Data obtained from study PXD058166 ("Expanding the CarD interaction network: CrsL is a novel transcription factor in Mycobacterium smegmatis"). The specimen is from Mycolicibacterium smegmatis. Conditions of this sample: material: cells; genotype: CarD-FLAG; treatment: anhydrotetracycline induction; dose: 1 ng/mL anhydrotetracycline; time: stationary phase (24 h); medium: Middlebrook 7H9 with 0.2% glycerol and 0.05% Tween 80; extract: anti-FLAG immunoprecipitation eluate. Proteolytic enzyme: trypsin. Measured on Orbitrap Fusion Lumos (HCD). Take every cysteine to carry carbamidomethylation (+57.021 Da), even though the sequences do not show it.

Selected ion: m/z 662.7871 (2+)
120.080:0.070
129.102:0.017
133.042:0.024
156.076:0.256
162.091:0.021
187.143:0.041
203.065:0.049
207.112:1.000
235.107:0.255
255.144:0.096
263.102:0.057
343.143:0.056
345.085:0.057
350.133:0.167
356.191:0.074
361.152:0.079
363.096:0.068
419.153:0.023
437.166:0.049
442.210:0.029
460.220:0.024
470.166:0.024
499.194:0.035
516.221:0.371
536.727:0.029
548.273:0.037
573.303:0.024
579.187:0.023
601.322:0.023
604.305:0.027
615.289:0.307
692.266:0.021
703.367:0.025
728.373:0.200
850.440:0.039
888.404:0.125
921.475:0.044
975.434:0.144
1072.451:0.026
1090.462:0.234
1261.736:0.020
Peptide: SFDSCLVCTVH (prob. 99%)
Mods: only the fixed ones
Precursor mass error: +0.7 ppm
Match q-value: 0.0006
Protein: Hydrogenase-2, large subunit (hybC, A0QUM7)
Position in protein: 506-516
Neutral mass: 1323.560 Da
Order not shown by the fragments: S1-F2
Peak identities: 207.112 = a2 | 516.221 = y4 | 615.289 = y5 | 156.076 = y1 | 235.107 = b2 | 1090.462 = y9 | 728.373 = y6 | 350.133 = b3 | 975.434 = y8 | 888.404 = y7 | 255.144 = y2 | 361.152 = internal SCL | 356.191 = y3 | 120.080 = immonium F | 363.096 = internal DSC | 263.102 = internal FD | 345.085 = internal DSC-H2O | 343.143 = internal SCL-H2O | 203.065 = internal DS | 437.166 = b4 | 536.727 = y9-H2O 2+ | 1072.451 = y9-H2O | 133.042 = immonium C(cam) | 460.220 = internal SCLV | 419.153 = b4-H2O | 579.187 = b5-H2O | 692.266 = b6-H2O